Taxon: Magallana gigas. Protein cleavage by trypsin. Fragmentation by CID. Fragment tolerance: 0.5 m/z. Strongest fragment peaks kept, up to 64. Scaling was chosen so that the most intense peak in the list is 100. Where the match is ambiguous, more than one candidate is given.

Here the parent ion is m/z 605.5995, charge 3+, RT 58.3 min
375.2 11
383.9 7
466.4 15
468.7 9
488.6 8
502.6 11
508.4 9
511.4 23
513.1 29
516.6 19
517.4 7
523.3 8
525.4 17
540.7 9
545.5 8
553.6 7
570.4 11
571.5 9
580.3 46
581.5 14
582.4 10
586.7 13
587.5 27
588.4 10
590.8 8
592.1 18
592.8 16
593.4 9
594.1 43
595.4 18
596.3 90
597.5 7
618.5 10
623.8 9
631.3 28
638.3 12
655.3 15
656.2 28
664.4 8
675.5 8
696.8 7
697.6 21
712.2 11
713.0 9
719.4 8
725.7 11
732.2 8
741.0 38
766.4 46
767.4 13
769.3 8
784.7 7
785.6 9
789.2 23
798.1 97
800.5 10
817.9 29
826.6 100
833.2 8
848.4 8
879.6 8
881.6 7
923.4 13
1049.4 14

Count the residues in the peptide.
It has 15 residues.

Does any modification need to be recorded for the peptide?
No modifications to list.

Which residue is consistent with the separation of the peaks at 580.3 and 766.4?
The gap is 186.1, which matches tryptophan (W), residue mass 186.1.

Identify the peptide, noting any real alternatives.
YGNSFHDDLWNSMTK
Chance of being right: 99%

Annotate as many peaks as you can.
y4 466.4, y5 +N 580.3, y6 +W 766.4, y6^2 383.9, y7 +L 879.6, y10^2 +HDD 623.8, y11^2 +F 697.6, y12^2 +S 741.0, y13^2 +N 798.1, y14^2 +G 826.6, b8^2 468.7, b9 +L 1049.4, b9^2 525.4, b10^2 +W 618.5, b11^2 +N 675.5, b13^2 +SM 784.7, y6 M+1 767.4